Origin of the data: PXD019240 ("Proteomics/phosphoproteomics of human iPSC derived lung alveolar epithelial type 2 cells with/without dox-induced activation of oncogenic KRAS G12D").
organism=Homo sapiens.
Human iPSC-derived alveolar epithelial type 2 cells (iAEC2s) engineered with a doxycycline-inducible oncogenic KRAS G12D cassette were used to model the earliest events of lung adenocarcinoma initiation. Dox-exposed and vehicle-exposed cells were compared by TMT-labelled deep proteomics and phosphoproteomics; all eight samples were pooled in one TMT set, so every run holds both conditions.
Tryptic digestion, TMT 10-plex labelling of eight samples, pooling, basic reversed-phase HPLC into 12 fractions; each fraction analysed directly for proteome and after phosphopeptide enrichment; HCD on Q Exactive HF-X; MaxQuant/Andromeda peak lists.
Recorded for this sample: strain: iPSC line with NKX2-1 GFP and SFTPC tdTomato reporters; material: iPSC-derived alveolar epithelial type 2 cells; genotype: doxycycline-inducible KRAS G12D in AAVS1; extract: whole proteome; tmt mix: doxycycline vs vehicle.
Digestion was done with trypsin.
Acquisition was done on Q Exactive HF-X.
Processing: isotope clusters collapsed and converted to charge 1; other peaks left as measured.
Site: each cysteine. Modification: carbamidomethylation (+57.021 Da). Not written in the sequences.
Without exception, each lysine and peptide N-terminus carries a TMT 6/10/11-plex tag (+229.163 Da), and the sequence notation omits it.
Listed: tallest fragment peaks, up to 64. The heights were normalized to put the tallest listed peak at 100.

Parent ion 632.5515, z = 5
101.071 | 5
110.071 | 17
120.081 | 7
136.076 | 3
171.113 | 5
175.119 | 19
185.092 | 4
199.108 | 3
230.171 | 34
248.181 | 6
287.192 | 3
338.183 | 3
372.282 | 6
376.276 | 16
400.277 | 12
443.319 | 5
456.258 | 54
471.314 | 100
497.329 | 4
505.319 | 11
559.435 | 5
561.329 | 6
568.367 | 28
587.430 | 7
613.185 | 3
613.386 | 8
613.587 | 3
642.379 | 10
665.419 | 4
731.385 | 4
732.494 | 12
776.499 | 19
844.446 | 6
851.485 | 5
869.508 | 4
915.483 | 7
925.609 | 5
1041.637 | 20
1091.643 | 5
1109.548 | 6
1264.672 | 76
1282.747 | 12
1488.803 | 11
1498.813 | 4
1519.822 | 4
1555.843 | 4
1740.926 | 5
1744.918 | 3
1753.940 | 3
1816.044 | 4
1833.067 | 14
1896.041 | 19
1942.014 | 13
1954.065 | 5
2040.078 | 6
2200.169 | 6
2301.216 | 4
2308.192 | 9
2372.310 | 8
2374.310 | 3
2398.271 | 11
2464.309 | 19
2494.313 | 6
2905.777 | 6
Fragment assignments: y1 (175.12), y4 (456.26), y18 (1954.07), y24 (2494.31), b1 (287.19), b2 (400.28), b3 (471.31), b4 (568.37), b5 (665.42), a2 (372.28), a3 (443.32), tag ion (230.17)
Proposed peptide: GLAPPPPTSASPSLLSNRPPPPARDPPSR (prob. 0.90)
Modifications: only the fixed ones | Calculated monoisotopic mass: 3157.7199 Da | Error: +0.4 ppm | Bond coverage: 8 of 28 | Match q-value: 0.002 | Taxon: Homo sapiens